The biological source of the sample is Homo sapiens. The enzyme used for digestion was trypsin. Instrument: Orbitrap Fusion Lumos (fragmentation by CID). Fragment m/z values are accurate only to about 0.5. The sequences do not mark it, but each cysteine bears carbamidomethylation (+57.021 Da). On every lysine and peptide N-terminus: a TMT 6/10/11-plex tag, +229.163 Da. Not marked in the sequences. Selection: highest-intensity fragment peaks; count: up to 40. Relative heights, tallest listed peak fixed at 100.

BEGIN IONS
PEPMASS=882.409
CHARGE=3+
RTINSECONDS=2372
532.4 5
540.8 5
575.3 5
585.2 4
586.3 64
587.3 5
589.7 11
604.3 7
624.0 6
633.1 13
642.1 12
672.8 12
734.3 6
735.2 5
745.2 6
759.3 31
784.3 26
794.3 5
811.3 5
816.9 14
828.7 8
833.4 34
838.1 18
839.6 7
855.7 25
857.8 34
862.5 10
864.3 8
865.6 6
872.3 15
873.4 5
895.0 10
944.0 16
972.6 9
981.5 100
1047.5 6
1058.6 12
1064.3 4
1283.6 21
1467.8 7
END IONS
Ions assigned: 575.3 [y5], 759.3 [y7], 872.3 [y8], 1058.6 [y10], 1283.6 [y12], 642.1 [y12^2], 1467.8 [y14], 734.3 [y14^2], 855.7 [y16^2], 981.5 [y19^2], 794.3 [b12^2], 972.6 [y19-H2O^2], 586.3 [b3-H3PO4], 1047.5 [b7-NH3], 540.8 [b8-H3PO4^2], 633.1 [b10-H3PO4^2], 745.2 [b12-H3PO4^2], 895.0 [b15-H3PO4^2], 589.7 [b8^2 or b9-H3PO4^2], 587.3 [b3-H3PO4 isotope], 873.4 [y8 isotope]
Putative IDs:
  MRS(ph)PPGENPSPQGELPSPESSR - 90%
Elemental formula: C104[13C]4H175N31[15N]O41PS
Calculated monoisotopic mass: 2644.2155 Da
Backbone bonds with an ion: 8 of 21
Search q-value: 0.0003
Source protein: Zinc finger protein 496 (ZNF496, Q96IT1)
Position in protein: 21-42
Observed mass: 2644.205 Da